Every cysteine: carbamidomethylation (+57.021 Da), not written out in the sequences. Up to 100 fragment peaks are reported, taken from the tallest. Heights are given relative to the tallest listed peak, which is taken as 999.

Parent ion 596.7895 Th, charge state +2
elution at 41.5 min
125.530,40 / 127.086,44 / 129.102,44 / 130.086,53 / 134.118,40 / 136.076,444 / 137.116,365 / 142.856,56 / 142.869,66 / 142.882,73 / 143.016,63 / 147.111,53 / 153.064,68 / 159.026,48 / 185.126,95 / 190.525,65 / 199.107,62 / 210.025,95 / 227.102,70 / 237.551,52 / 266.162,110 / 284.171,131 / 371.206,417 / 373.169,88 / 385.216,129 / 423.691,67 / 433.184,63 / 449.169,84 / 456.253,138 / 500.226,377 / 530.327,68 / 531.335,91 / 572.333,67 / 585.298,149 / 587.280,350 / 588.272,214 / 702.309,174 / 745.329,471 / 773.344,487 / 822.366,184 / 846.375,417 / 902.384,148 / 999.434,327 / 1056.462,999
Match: K[Label:13C(6)15N(2)]GPEADSEWR[Label:13C(6)15N(4)]
Conf.: near certain
Mods: a heavy SILAC label on K1 and a heavy SILAC label on R10
Precursor mass error: +0.4 ppm
Share of listed intensity explained: 51%
Backbone bonds with an ion: 8 of 9
Source protein: Eukaryotic translation initiation factor 3 subunit A (EIF3A, Q14152)
Protein positions: 901-910
Order not shown by the fragments: S7-E8
Assigned peaks: 1056.462 [y_9], 773.344 [y_6], 371.206 [y_2], 500.226 [y_8++], 587.280 [y_4], 999.434 [y_8], 588.272 [precursor-NH3++], 822.366 [b_8], 702.309 [y_5], 902.384 [y_7], 185.126 [y_1], 227.102 [internal PE], 199.107 [internal PE-CO]

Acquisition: Derived from Homo sapiens. The sample: strain: HEK293T; material: cells; extract: FLAG pull-down of PP7-tagged RNA. Protease used: trypsin. Acquisition details: instrument Orbitrap Fusion, fragmentation HCD.